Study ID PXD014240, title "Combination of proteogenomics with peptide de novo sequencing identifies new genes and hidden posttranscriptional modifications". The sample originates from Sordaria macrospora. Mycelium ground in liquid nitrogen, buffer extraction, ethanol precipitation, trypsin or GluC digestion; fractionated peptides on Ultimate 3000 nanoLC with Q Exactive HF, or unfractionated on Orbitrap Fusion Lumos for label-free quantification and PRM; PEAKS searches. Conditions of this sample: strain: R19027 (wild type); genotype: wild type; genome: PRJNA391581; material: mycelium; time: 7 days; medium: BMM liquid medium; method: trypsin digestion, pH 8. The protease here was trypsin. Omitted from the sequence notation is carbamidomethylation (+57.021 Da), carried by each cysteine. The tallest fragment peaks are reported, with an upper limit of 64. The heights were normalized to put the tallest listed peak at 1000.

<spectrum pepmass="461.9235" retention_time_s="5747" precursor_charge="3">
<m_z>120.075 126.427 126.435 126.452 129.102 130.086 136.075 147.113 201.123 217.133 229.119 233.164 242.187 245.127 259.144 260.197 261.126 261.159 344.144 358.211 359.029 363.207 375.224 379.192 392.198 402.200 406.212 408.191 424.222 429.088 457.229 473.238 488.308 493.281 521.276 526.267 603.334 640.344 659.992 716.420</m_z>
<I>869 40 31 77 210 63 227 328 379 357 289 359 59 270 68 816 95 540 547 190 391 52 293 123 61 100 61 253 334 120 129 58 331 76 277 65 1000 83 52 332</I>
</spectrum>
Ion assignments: {"147.11": "y1", "260.20": "y2", "375.22": "y3", "488.31": "y4", "603.33": "y5", "716.42": "y6", "261.16": "b2", "424.22": "b3", "521.28": "b4", "129.10": "y1-18", "130.09": "y1-17", "242.19": "y2-18", "406.21": "b3-18", "233.16": "a2", "493.28": "a4", "201.12": "int. LD-28", "217.13": "int. PF-28", "229.12": "int. LD", "245.13": "int. PF", "344.14": "int. DID", "358.21": "int. PFL", "408.19": "int. YPF", "457.23": "int. LDID", "473.24": "int. PFLD", "136.08": "imm. Y"}
Suggested sequence: FIYPFLDIDLK (prob. 0.99)
Mods: none
Error: +0.1 ppm
Intensity explained: 78%
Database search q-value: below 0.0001
Protein: Isocitrate dehydrogenase [NADP] (SMACR_06282, A0A8S8ZWI8)
Location: 82-92
Measured neutral mass: 1382.749 Da